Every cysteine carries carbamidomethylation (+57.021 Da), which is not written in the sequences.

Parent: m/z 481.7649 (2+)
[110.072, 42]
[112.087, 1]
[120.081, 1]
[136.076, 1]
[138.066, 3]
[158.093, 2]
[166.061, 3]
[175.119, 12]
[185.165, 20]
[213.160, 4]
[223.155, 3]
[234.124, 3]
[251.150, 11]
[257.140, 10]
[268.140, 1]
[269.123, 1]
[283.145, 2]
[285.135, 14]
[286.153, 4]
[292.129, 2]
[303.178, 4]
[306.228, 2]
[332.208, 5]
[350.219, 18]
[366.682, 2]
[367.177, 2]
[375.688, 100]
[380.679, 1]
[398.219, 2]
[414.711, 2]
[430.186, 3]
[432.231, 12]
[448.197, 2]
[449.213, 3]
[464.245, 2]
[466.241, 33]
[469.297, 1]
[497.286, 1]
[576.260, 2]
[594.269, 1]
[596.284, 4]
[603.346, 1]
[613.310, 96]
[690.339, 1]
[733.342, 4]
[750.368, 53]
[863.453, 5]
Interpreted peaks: 175.119 [y1+] | 303.178 [y2+] | 466.241 [y3+] | 613.310 [y4+] | 750.368 [y5+] | 375.688 [y5++] | 863.453 [y6+] | 432.231 [y6++] | 213.160 [b2+] | 350.219 [b3+] | 497.286 [b4+] | 158.093 [y1-NH3+] | 286.153 [y2-NH3+] | 449.213 [y3-NH3+] | 596.284 [y4-NH3+] | 733.342 [y5-NH3+] | 367.177 [y5-NH3++] | 332.208 [b3-H2O+] | 185.165 [a2+] | 223.155 [LH-CO internal] | 251.150 [LH internal] | 257.140 [HF-CO internal] | 285.135 [HF internal] | 292.129 [YQ internal] | 398.219 [LHF internal] | 448.197 [HFY internal] | 576.260 [HFYQ internal] | 110.072 [immonium H] | 112.087 [immonium R-NH3] | 120.081 [immonium F] | 136.076 [immonium Y]
Matches:
* VLHFYQR: 0.99
Mods: none | Error: +1.9 ppm | Bonds covered: 6 of 6 | Source protein: Fanconi anemia group M protein (FANCM, Q8IYD8) | Residues: 618-624 | Order not shown by the fragments: none

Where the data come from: The sample material stems from Homo sapiens. Fragment ions were generated by HCD.